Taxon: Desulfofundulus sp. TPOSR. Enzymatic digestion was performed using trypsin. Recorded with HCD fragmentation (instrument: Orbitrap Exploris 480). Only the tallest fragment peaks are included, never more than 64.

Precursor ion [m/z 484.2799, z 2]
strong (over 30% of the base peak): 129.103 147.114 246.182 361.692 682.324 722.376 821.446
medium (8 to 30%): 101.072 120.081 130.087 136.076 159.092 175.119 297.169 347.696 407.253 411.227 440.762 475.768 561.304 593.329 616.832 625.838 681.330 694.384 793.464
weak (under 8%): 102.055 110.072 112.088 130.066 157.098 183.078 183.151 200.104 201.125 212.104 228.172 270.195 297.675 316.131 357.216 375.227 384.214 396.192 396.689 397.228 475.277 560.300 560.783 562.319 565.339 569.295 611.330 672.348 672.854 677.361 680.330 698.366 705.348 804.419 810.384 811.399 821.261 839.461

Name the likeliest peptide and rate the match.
{"RIHWEVK": 0.99}

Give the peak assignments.
b5 = 722.376, b5^2 = 361.692, y1-H2O = 129.103, y1 = 147.114, y2 = 246.182, b6 = 821.446, b3 = 407.253, y1-NH3 = 130.087, a5 = 694.384, b6^2 = 411.227, b4 = 593.329, y4 = 561.304, imm(W) = 159.092, b4^2 = 297.169, prec-NH3^2 = 475.768, a4 = 565.339, prec-H2O^2 = 475.277, b5-NH3 = 705.348, y3-H2O = 357.216, y2-H2O = 228.172, int WE = 316.131, b2 = 270.195, imm(H) = 110.072, y3 = 375.227, b6-NH3 = 804.419, y5 = 698.366, imm(R-NH3) = 112.088, imm(E) = 102.055